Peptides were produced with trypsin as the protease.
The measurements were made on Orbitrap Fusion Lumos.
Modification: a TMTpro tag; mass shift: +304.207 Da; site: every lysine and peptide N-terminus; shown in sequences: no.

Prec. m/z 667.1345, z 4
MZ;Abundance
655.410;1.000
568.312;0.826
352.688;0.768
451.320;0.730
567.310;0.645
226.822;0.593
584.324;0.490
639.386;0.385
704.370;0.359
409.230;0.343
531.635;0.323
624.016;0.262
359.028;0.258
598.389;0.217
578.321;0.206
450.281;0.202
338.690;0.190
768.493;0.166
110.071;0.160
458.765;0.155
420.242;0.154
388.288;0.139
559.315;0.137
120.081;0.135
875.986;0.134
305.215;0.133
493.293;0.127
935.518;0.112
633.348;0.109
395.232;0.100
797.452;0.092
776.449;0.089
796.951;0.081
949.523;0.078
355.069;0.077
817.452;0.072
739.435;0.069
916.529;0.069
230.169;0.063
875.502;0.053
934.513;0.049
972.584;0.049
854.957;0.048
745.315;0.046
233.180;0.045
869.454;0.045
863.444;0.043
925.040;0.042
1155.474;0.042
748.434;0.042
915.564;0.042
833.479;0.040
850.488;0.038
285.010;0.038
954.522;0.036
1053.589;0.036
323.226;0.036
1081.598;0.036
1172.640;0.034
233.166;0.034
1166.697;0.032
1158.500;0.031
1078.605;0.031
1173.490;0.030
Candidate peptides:
1. FDHLVKEDTGFIGFK | 0.99
Molecular formula: C107[13C]21H196N22[15N]6O32 | Bond coverage: 13 of 14 | Observed mass: 2664.509 Da
Ions assigned: 451.320 y1; 598.389 y2; 655.410 y3; 768.493 y4; 915.564 y5; 972.584 y6; 875.502 y10^2; 925.040 y11^2; 567.310 b2; 704.370 b3; 352.688 b3^2; 817.452 b4; 409.230 b4^2; 916.529 b5; 458.765 b5^2; 450.281 b6^3; 739.435 b7^2; 493.293 b7^3; 796.951 b8^2; 531.635 b8^3; 875.986 b10^2; 584.324 b10^3; 949.523 b11^2; 633.348 b11^3; 776.449 internal-VKED; 110.071 immonium H; 120.081 immonium F; 305.215 tag ion; 797.452 b8^2 iso1